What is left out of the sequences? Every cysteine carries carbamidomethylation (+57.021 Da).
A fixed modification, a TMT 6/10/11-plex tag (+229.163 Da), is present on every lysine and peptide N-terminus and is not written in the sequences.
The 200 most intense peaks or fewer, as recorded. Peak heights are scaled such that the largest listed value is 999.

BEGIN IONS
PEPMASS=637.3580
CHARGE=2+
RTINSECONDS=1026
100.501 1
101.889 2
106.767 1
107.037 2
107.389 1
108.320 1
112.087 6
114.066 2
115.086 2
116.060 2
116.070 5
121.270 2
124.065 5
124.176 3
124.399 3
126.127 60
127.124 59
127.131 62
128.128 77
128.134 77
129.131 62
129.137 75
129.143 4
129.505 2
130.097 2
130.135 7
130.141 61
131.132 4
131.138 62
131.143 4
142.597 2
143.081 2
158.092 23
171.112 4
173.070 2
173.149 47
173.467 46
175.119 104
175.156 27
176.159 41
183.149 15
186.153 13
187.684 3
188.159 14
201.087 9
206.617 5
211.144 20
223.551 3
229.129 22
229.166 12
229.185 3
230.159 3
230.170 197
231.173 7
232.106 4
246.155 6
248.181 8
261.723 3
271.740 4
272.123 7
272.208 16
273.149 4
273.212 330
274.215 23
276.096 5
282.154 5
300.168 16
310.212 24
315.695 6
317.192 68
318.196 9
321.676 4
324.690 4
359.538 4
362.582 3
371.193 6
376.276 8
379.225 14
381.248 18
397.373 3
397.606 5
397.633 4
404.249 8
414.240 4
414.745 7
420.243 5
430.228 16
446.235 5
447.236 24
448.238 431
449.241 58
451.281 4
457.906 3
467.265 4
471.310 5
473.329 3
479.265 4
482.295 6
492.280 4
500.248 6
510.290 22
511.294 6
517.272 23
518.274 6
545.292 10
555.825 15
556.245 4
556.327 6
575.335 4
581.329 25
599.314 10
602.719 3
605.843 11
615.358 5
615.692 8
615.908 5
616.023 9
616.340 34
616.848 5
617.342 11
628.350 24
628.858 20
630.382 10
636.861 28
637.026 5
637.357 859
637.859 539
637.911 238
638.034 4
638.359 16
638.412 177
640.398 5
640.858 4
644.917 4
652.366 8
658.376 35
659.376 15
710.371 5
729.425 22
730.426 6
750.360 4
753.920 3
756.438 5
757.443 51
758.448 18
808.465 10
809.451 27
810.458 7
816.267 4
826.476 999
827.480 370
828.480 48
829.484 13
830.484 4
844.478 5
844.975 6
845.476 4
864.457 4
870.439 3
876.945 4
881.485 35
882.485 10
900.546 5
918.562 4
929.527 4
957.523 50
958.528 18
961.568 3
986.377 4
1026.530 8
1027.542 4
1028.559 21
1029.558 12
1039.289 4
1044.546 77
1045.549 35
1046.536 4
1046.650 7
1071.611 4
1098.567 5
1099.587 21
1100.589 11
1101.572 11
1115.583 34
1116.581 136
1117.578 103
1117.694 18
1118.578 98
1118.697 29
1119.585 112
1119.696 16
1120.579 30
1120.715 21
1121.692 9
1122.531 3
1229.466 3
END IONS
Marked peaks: 175.119 = y1; 246.155 = y2; 317.192 = y3; 446.235 = y4; 517.272 = y5; 616.340 = y6; 729.425 = y7; 826.476 = y8; 448.238 = b1; 545.292 = b2; 658.376 = b3; 757.443 = b4; 957.523 = b6; 1028.559 = b7; 1099.587 = b8; 158.092 = y1-NH3; 229.129 = y2-NH3; 300.168 = y3-NH3; 500.248 = y5-NH3; 599.314 = y6-NH3; 808.465 = y8-H2O; 809.451 = y8-NH3; 420.243 = a1; 630.382 = a3; 929.527 = a6; 628.350 = p-H2O²⁺; 637.357 = p²⁺; 115.086 = int(AA-CO); 143.081 = int(AA); 171.112 = int(VA); 183.149 = int(PI-CO); 201.087 = int(AE); 211.144 = int(PI); 272.123 = int(AEA); 310.212 = int(PIV); 371.193 = int(VAEA); 381.248 = int(PIVA); 510.290 = int(PIVAE); 581.329 = int(PIVAEA); 112.087 = R-NH3 immonium; 230.170 = whole tag; 126.127 = reporter ion; 127.124 = reporter ion; 127.131 = reporter ion; 128.128 = reporter ion; 128.134 = reporter ion; 129.131 = reporter ion; 129.137 = reporter ion; 129.143 = reporter ion; 130.135 = reporter ion; 130.141 = reporter ion; 131.132 = reporter ion; 131.138 = reporter ion; 131.143 = reporter ion; 231.173 = whole tag 13C; 318.196 = y3 13C; 449.241 = b1 13C; 511.294 = int(PIVAE) 13C; 518.274 = y5 13C; 617.342 = y6 13C; 628.858 = p-H2O²⁺ 13C; 637.859 = p²⁺ 13C; 638.359 = p²⁺ 13C2; 659.376 = b3 13C; 730.426 = y7 13C; 758.448 = b4 13C; 810.458 = y8-NH3 13C; 827.480 = y8 13C; 828.480 = y8 13C2; 829.484 = y8 13C3; 958.528 = b6 13C; 1029.558 = b7 13C; 1100.589 = b8 13C
Possible sequences: {"W(+31.99)PIVAEAAR": "90%"}
Mods: dioxidation on W1
Elemental formula: C55[13C]4H93N14[15N]O16
Theoretical neutral mass: 1272.7029 Da
Precursor error: -1.2 ppm
Intensity explained: 69%
Bond coverage: 8 of 8
Protein match: Probable alpha/beta-glucosidase agdC (CTHT_0050770, G0SD45)
Residues: 693-701
Measured neutral mass: 1272.701 Da

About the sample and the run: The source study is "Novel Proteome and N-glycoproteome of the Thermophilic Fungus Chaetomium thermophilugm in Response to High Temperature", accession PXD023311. The sample was taken from Thermochaetoides thermophila. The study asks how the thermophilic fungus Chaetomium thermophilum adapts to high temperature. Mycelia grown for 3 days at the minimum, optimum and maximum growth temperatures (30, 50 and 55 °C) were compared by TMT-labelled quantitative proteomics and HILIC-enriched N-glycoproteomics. The sample: strain: CGMCC 3.17990; material: mycelium; medium: CCM medium; time: 3 days growth; temperature: 30, 50 and 55 °C mixed in one TMT set; fraction: 6. The protease used was trypsin. Instrument used: Q Exactive Plus. Fragmentation used: HCD.